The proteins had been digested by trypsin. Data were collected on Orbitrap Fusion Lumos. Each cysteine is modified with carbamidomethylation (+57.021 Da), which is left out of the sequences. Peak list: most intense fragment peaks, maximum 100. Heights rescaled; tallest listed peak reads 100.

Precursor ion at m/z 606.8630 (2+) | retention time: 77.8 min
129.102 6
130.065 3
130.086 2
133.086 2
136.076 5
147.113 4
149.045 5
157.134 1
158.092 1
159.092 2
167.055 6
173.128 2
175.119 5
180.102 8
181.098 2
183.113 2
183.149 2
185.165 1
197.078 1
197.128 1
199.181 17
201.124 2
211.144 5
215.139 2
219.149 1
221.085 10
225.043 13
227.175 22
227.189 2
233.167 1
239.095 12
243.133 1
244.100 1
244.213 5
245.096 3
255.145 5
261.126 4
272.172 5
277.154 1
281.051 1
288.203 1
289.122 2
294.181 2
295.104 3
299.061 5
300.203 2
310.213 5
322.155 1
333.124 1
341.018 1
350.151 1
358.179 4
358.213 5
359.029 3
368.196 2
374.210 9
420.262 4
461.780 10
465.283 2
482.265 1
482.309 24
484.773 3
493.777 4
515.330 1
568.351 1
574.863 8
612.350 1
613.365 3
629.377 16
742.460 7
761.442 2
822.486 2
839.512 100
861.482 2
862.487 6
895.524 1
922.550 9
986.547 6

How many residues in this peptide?
It has 10 residues.

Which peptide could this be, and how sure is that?
1) ILM[Oxidation]PLFPLPR (99%)

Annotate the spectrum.
| m/z | ion |
|---|---|
| 175.12 | y1 +R |
| 272.17 | y2 +P |
| 482.31 | y4 +PL |
| 629.38 | y5 +F |
| 742.46 | y6 +L |
| 839.51 | y7 +P |
| 420.26 | y7 2+ |
| 986.55 | y8 +M[Oxidation] |
| 493.78 | y8 2+ |
| 227.18 | b2 +IL |
| 374.21 | b3 +M[Oxidation] |
| 158.09 | y1-NH3 |
| 255.15 | y2-NH3 |
| 465.28 | y4-NH3 |
| 612.35 | y5-NH3 |
| 822.49 | y7-NH3 |
| 922.55 | y8-CH4SO |
| 461.78 | y8-CH4SO 2+ |
| 310.21 | b3-CH4SO |
| 199.18 | a2 |
| 574.86 | prec-CH4SO 2+ |
| 183.15 | internal PL-CO |
| 211.14 | internal PL |
| 245.10 | internal M[Oxidation]P |
| 261.13 | internal LM[Oxidation] |
| 358.18 | internal LM[Oxidation]P |
| 358.21 | internal PLF |
| 568.35 | internal PLFPL |